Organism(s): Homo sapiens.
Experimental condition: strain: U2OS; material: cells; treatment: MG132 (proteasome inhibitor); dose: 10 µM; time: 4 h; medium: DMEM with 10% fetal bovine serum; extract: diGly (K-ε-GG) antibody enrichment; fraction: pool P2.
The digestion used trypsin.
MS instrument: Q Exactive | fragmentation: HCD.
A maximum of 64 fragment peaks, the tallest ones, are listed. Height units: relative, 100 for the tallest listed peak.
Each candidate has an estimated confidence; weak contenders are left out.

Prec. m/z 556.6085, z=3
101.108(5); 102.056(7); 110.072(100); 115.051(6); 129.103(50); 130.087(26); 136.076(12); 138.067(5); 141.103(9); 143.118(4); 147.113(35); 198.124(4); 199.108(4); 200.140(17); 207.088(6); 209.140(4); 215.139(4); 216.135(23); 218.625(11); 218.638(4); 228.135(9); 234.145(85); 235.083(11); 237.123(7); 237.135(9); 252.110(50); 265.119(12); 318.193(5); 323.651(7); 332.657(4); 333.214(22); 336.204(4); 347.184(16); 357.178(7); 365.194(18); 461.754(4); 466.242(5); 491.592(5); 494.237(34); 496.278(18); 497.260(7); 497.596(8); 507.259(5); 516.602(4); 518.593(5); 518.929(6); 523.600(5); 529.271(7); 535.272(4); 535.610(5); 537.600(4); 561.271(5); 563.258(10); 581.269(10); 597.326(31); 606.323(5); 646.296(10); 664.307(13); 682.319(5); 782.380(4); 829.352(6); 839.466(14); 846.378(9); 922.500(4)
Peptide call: HNLESTM(ox)K(gg)TYVSK 0.99
PTMs: oxidation on M7 and a diglycine remnant of ubiquitin on K8
Elemental formula: C70H114N20O25S
Calculated mass: 1666.7985 Da
Precursor error: +3.1 ppm
Share of listed intensity explained: 79%
Backbone bonds with an ion: 11 of 12
From protein: E3 ubiquitin-protein ligase DZIP3 (DZIP3, Q86Y13)
Position in protein: 839-851
Order not fixed by the main ion series: H1-N2
Fragment annotation: y1 = 147.113, y2 = 234.145, y3 = 333.214, y4 = 496.278, y5 = 597.326, y6 = 839.466, b2 = 252.110, b3 = 365.194, b4 = 494.237, b5 = 581.269, b6 = 682.319, b7 = 829.352, y1-H2O = 129.103, y1-NH3 = 130.087, y2-H2O = 216.135, y7-CH4SO = 922.500, y8-H2O++ = 535.272, b2-NH3 = 235.083, b3-H2O = 347.184, b5-H2O = 563.258, b6-H2O = 664.307, b6-H2O++ = 332.657, a4 = 466.242, internal NL-CO = 200.140, internal NL = 228.135, internal TY-CO = 237.123, internal TY = 265.119, internal NLE = 357.178, internal K(gg)TY = 507.259, internal K(gg)TYV = 606.323, Imm-K = 101.108, Imm-E = 102.056, Imm-H = 110.072, Imm-Y = 136.076